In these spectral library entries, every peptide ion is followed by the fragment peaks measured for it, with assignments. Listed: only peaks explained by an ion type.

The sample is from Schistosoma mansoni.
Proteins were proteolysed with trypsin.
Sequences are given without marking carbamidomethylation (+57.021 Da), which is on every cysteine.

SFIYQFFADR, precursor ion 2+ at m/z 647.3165
207.112;999 a2
946.440;672 y7
235.107;579 b2
175.118;438 y1
655.319;370 y5
120.081;354 F immonium
136.076;330 Y immonium
783.378;280 y6
1059.523;239 y8
292.129;169 internal YQ
508.251;161 y4
766.353;139 y6-NH3
249.160;101 internal IY-CO
348.190;84 b3
765.361;78 y6-H2O
101.071;69 Q immonium
361.184;68 y3
344.155;65 y3-NH3
273.119;58 y2-NH3
439.197;56 internal YQF
295.144;43 internal FF
491.226;43 y4-NH3
267.149;39 internal FF-CO
638.294;38 y5-NH3
290.145;36 y2
112.087;30 R-NH3 immonium
277.156;29 internal IY
276.133;29 internal QF
Posterior probability: 99%

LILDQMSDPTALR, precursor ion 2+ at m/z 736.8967
557.341;999 y5
199.181;412 a2
1133.529;331 y10
1246.610;325 y11
759.400;287 y7
227.176;253 b2
890.441;252 y8
1018.498;197 y9
1001.472;119 y9-NH3
357.177;114 internal LDQ
175.119;88 y1
229.118;53 internal LD
672.369;51 y6
201.124;47 internal LD-CO
244.093;42 internal DQ
540.312;40 y5-NH3
288.203;25 y2
539.331;25 y5-H2O
470.261;24 internal ILDQ
185.128;22 internal AL
340.260;21 b3
Posterior probability: 99%